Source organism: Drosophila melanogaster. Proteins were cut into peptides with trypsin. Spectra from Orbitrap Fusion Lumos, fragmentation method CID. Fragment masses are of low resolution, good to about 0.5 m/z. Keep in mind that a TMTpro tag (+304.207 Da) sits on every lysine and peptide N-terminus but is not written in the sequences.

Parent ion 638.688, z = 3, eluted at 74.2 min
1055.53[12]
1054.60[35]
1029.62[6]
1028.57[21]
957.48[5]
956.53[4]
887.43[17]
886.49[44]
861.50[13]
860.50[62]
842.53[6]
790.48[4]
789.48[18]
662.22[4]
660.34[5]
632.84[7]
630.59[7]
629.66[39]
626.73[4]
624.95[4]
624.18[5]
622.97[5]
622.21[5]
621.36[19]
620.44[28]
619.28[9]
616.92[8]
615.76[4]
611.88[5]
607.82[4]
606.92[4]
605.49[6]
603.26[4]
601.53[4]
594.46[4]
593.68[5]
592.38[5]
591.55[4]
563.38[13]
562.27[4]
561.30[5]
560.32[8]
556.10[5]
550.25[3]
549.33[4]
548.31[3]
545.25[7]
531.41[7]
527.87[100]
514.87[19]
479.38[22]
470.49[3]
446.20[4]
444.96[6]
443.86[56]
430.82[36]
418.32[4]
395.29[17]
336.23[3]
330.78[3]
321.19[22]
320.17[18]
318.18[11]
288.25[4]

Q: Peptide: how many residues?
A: 15 residues long.

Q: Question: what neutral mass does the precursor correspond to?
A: Taking the proton mass 1.00728 off the m/z and then multiplying by 3 gives 1913.042 Da.

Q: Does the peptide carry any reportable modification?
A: No reportable modification.

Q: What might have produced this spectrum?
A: IIEEAPAPGLSEDLR
ID confidence: 0.99
Lower-ranked matches: n/a

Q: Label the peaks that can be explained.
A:
y2 288.25
y7^2+ 395.29
b1 418.32
b5^2+ 430.82
y8^2+ 443.86
y9^2+ 479.38
b7^2+ 514.87
y10^2+ 527.87
b2 531.41
y11^2+ or b8^2+ 563.38
y5 619.28
b4 or y7 789.48
b5-18 842.53
b5 860.50
b5 isotope 861.50
y8 886.49
y8 isotope 887.43
b7 1028.57
b7 isotope 1029.62
y10 1054.60
y10 isotope 1055.53